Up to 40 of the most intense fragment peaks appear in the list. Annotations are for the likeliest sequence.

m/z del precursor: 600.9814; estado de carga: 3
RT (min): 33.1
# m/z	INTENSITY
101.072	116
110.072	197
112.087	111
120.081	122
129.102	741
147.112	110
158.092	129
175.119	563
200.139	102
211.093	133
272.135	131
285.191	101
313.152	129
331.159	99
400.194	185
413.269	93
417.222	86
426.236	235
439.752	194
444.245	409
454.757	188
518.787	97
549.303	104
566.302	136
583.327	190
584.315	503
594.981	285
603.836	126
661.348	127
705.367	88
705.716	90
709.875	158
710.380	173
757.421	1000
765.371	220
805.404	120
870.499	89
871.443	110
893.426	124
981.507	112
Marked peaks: 175.119 [y1] | 549.303 [y5] | 765.371 [y7] | 893.426 [y8] | 454.757 [b8++] | 518.787 [b9++] | 158.092 [y1-NH3] | 331.159 [y6-NH3++] | 805.404 [b15-NH3++] | 594.981 [precursor-H2O+++] | 101.072 [imm Q] | 112.087 [imm R-NH3]
Leading candidate: RRPLAANEQSESSLSR
Reliability: 90%
Chemical formula: C72H125N27O27
Calculated monoisotopic mass: 1799.9238 Da
Mass error: -0.8 ppm
Explained intensity: 27%
Cleavages seen: 4 of 15
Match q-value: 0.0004
Protein: Expressed sequence AU018091 (AU018091, E9PWS4)
Order not fixed by the main ion series: R1-E8, S10-E11, S12-S15

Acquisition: The specimen is from Mus musculus. The digesting enzyme was trypsin. Run on Q Exactive, fragmented with HCD.